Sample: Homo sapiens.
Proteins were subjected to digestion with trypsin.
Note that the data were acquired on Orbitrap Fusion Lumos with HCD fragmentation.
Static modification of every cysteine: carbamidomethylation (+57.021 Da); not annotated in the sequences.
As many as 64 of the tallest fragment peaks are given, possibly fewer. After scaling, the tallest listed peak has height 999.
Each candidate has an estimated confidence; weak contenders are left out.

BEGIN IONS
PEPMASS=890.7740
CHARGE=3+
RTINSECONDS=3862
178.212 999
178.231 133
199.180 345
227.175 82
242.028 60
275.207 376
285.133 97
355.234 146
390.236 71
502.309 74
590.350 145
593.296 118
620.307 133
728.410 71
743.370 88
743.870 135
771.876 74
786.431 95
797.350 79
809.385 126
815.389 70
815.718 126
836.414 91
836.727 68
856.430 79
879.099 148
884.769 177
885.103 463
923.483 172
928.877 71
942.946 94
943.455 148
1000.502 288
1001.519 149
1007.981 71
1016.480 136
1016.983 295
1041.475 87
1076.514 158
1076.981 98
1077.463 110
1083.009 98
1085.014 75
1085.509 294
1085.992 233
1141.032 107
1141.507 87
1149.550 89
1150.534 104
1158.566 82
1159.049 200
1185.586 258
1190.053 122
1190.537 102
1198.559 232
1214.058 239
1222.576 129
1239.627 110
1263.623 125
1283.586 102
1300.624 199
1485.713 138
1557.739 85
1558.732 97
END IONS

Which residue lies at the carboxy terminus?
Lysine, symbol K.

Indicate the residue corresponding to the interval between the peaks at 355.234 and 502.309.
gap=147.075; residue=phenylalanine (F); residue mass=147.068

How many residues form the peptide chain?
23 residues long.

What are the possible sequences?
LIQFHFHW[+3.9949]GSLDGQGSEHTVDKK, probability 0.90

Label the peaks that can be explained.
275.21 y2, 390.24 y3, 590.35 y5, 1000.50 y9, 1185.59 y11, 593.30 y11^2, 1300.62 y12, 1557.74 y15, 942.95 y17^2, 1016.48 y18^2, 1085.01 y19^2, 1222.58 y21^2, 815.39 y21^3, 227.18 b2, 355.23 b3, 502.31 b4, 786.43 b6, 923.48 b7, 1485.71 b12, 743.37 b12^2, 771.88 b13^2, 1141.03 b20^2, 1198.56 b21^2, 1283.59 y12-17, 1007.98 y18-17^2, 1149.55 y20-18^2, 1214.06 y21-17^2, 620.31 b10-18^2, 1083.01 b19-17^2, 1190.05 b21-17^2, 199.18 a2, 884.77 precursor-18^3, 885.10 precursor-17^3, 285.13 int(FH), 743.87 b12^2+i, 815.72 y21^3+i, 943.46 y17^2+i, 1016.98 y18^2+i, 1558.73 y15+i